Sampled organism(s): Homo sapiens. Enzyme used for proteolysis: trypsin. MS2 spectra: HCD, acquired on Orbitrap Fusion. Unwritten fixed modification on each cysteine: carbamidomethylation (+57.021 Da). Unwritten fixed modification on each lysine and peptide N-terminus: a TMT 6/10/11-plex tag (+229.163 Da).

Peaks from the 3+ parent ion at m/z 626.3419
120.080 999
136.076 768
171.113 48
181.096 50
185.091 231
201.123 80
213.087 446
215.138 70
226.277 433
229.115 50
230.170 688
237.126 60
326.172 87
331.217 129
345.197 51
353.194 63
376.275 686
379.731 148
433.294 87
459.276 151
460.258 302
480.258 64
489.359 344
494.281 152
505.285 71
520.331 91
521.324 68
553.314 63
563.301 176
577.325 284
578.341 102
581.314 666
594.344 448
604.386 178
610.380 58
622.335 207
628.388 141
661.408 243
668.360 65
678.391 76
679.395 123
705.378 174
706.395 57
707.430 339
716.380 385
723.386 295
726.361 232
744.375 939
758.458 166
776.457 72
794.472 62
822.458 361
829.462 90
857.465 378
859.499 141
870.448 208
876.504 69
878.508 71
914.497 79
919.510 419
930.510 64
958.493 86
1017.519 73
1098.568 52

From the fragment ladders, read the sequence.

Neutral mass 1876.004 Da (precursor m/z 626.3419, 3+).

y series from the C-terminal end, starting value H2O + H+ (19.018):
y1 376.275: +357.257 = K(+229.16)
y ion 594.344: +218.069 = perhaps A + M(+15.99), or M + S (order unknown)
y ion 707.430: +113.086 = L/I
y ion 822.458: +115.028 = D
y ion 919.510: +97.052 = P
Step from the final y ion to the whole peptide (MH+): 957.50 = an unread stretch

From the N-terminus, the b series, with one proton (1.007) as its origin:
b1 331.217: +330.210 = T with the terminal +229.16
b2 494.281: +163.064 = Y
b3 581.314: +87.033 = S
b4 744.375: +163.061 = Y
b5 857.465: +113.090 = L/I

The complement of y 919.510 lies 101.04 from b 857.465: T

Putting the steps together: TYSYLTPDL[gap 218.069]K. This is not a full sequence. L is written for L/I.

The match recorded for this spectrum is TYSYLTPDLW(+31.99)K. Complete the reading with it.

- W(+31.99): calculated 218.069, observed 218.069
Whole peptide: calculated 1876.002 Da, measured 1876.004.

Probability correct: 0.90
Peak labels:
- b4, 744.38
- immonium Y, 136.08
- whole tag, 230.17
- y1, 376.28
- b3, 581.31
- y2, 594.34
- int PD, 213.09
- y5, 919.51
- a4, 716.38
- b5, 857.47
- y4, 822.46
- y3, 707.43
- y5²⁺, 460.26
- y2-NH3, 577.33
- b4-H2O, 726.36
- int PD-CO, 185.09
- b3-H2O, 563.30
- b2, 494.28
- b1, 331.22
- a5, 829.46
- int PDL, 326.17
- int LT, 215.14
- a3, 553.31